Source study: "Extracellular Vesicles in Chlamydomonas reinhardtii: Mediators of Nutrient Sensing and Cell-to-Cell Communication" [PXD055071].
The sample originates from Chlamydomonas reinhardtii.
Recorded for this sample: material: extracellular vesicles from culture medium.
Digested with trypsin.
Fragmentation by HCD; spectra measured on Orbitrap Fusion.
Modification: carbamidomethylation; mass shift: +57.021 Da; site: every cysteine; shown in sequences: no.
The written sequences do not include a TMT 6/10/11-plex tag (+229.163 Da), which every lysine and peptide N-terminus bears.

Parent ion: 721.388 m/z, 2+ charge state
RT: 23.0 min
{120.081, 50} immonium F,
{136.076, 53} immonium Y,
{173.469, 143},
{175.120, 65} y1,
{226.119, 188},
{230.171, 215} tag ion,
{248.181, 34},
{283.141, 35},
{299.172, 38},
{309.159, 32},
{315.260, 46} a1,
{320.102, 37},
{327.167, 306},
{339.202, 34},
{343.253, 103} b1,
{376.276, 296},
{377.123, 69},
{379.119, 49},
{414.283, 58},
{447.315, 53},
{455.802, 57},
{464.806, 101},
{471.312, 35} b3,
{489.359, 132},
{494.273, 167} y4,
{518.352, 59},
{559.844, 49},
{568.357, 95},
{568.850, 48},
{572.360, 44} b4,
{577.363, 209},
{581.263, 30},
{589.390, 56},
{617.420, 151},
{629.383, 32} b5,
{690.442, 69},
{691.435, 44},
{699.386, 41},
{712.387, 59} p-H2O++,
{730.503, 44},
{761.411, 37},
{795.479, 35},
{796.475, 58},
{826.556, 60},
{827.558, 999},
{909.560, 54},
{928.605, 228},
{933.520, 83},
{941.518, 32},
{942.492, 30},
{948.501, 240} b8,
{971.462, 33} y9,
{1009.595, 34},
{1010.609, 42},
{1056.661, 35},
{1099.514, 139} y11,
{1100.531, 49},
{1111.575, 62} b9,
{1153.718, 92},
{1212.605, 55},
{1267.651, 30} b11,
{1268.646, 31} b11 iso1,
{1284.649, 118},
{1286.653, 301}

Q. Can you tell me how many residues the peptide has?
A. 12 residues long.

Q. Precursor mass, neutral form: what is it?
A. Take the m/z, subtract 1.00728, multiply what remains by 2, and you get 1440.761 Da.

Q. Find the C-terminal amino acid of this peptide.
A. R, that is, arginine.

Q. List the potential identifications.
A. LGATGFGDYVGR
Estimated probability: 99%
Lower-ranked matches: none found

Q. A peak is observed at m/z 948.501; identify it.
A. m/z 948.501 is b8: the first 8 residues (LGATGFGD), charge 1+.

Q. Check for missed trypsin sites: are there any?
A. Missed cleavages: none.

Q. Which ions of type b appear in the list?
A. b1, b3, b4, b5, b8, b9 and b11.

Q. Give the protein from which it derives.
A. Nucleotide-diphospho-sugar transferase domain-containing protein (CHLRE_04g230634v5, A0A2K3DUW7), residues 308 to 319.